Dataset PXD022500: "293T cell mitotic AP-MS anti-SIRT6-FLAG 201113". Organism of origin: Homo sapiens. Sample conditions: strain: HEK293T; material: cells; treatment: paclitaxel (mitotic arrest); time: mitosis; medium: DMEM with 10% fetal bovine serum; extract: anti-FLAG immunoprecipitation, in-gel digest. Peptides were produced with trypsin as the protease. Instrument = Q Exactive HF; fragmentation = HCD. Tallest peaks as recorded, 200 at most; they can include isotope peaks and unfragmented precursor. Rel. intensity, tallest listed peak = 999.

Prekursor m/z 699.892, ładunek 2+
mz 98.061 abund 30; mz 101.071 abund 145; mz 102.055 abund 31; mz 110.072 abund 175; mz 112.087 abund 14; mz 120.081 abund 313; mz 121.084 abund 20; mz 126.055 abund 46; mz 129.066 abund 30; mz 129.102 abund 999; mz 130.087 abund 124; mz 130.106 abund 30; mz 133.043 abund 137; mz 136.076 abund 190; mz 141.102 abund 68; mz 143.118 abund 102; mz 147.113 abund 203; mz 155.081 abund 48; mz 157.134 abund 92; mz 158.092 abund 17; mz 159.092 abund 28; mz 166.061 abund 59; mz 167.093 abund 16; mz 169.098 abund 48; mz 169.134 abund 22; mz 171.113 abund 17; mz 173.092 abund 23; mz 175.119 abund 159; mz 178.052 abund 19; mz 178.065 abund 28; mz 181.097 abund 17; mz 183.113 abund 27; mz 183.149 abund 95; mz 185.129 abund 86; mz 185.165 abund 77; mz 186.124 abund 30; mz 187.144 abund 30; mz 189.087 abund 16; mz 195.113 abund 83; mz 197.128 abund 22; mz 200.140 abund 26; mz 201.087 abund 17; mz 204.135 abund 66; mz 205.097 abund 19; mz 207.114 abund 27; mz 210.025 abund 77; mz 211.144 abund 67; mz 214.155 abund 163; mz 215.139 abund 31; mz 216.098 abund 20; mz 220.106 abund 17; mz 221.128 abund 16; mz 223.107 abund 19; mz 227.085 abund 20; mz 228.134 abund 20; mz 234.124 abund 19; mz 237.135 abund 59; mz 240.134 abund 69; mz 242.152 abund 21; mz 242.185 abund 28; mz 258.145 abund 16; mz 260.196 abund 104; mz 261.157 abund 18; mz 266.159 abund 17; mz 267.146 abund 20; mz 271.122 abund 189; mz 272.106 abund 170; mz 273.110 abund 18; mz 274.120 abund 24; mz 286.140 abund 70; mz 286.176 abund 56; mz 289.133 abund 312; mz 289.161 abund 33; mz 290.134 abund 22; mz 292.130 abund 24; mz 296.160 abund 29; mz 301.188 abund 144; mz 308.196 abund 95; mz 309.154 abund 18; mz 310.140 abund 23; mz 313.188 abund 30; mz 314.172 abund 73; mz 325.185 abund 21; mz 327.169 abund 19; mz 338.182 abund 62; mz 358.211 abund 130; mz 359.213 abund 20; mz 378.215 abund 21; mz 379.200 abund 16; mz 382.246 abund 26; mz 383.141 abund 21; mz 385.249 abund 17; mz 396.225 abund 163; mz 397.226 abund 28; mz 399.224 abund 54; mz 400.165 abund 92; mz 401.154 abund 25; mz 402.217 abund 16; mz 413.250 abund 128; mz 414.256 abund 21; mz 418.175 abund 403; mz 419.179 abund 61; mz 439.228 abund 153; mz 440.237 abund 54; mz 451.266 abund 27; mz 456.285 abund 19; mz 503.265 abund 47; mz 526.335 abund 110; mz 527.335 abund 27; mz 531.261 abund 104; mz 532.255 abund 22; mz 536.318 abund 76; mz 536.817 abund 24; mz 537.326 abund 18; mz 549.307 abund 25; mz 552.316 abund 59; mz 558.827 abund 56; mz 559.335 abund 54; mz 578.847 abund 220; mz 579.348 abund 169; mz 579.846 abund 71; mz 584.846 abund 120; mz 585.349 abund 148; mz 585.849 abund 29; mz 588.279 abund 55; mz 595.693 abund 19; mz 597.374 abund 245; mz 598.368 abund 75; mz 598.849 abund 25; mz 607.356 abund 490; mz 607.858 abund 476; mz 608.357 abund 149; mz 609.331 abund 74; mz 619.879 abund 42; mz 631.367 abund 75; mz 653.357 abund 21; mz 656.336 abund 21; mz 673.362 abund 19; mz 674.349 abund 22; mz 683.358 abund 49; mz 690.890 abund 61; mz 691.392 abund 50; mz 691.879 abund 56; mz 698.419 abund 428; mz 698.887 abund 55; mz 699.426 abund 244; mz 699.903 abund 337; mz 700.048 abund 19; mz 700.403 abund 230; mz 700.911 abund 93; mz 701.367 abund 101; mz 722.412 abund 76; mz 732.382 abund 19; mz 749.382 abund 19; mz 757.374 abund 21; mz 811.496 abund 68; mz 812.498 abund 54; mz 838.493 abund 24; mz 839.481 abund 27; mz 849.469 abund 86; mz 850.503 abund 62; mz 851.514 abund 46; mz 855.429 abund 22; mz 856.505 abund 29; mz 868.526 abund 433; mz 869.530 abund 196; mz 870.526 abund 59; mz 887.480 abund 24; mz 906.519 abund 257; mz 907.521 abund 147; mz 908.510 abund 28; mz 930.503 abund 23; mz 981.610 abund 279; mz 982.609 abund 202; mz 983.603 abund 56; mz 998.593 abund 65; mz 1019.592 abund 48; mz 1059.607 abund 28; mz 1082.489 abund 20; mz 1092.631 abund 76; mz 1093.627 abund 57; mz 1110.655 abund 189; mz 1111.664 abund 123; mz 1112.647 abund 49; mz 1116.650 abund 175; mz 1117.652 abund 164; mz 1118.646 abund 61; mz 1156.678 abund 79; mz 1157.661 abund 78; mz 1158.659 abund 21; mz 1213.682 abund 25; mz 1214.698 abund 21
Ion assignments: imm E = 102.06 | imm H = 110.07 | y1-H2O = 129.10 | y1-NH3 = 130.09 | y1-H2O 13C = 130.11 | a1 = 133.04 | y1 = 147.11 | y2-H2O = 242.19 | y2 = 260.20 | b2-H2O = 271.12 | b2-NH3 = 272.11 | b2-NH3 13C = 273.11 | int(ITA) = 286.18 | b2 = 289.13 | b2 13C = 290.13 | int(ALH[+15.9949]) = 338.18 | y3-NH3 = 396.23 | y3-NH3 13C = 397.23 | b3-H2O = 400.17 | b3-NH3 = 401.15 | y3 = 413.25 | y3 13C = 414.26 | b3 = 418.18 | b3 13C = 419.18 | int(TALH[+15.9949]) = 439.23 | int(ALH[+15.9949]I) = 451.27 | a4 = 503.27 | y4 = 526.34 | y4 13C = 527.34 | b4 = 531.26 | b5 = 588.28 | y5 = 597.37 | y11++ = 619.88 | b6-H2O = 683.36 | prec-H2O++ = 690.89 | prec-H2O++ 13C = 691.39 | y7 = 811.50 | y7 13C = 812.50 | y8-H2O = 850.50 | b8-H2O = 855.43 | y8 = 868.53 | y8 13C = 869.53 | y9 = 981.61 | y9 13C = 982.61 | y9 13C2 = 983.60 | y10-H2O = 1092.63 | y10-H2O 13C = 1093.63 | y10 = 1110.66 | y10 13C = 1111.66
Best hit: C[+57.0215]KELGITALH[+15.9949]IK (strong, 90%)
PTMs: carbamidomethylation on C1 and oxidation on H10 | Formula: C61H107N17O18S | Matched intensity: 40% | Backbone bonds with an ion: 10 of 11 | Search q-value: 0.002 | Residues the ladder does not order: I6-T7